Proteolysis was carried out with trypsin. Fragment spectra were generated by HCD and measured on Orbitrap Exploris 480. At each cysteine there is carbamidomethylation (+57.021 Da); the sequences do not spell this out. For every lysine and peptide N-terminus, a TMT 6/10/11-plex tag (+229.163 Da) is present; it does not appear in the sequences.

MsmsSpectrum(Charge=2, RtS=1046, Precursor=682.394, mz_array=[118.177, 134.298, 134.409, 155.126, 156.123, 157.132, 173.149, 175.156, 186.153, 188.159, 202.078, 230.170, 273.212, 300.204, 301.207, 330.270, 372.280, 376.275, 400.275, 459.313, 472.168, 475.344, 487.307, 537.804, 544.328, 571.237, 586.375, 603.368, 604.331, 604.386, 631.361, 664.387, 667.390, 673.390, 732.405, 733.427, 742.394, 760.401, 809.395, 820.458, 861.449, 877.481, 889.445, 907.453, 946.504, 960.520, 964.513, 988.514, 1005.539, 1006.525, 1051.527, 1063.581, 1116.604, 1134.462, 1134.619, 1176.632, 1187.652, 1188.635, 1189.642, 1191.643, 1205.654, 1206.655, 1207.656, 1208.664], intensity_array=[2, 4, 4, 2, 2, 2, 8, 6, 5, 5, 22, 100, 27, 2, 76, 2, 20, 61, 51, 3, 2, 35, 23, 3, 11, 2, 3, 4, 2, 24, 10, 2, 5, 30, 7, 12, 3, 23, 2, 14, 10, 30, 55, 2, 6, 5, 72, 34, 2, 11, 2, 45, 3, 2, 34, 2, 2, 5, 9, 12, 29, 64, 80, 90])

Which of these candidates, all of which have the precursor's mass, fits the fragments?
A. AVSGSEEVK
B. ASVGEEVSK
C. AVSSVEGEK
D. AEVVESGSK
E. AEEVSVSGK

Best fit: A
b and y ions matched in the spectrum: 16 for A, 8 for B, 8 for C, 4 for D and 4 for E.

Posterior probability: 0.99
Interpreted peaks: tag ion 230.170, a1 273.212, b1 301.207, a2 372.280, y1 376.275, b2 400.275, a3 459.313, y2 475.344, b3 487.307, b4 544.328, y3-18 586.375, a5 603.368, y3 604.386, b5 631.361, parent-18^2+ 673.390, a6 732.405, y4 733.427, b6-18 742.394, b6 760.401, y5 820.458, a7 861.449, y6 877.481, b7 889.445, y7-18 946.504, a8 960.520, y7 964.513, b8 988.514, y8 1063.581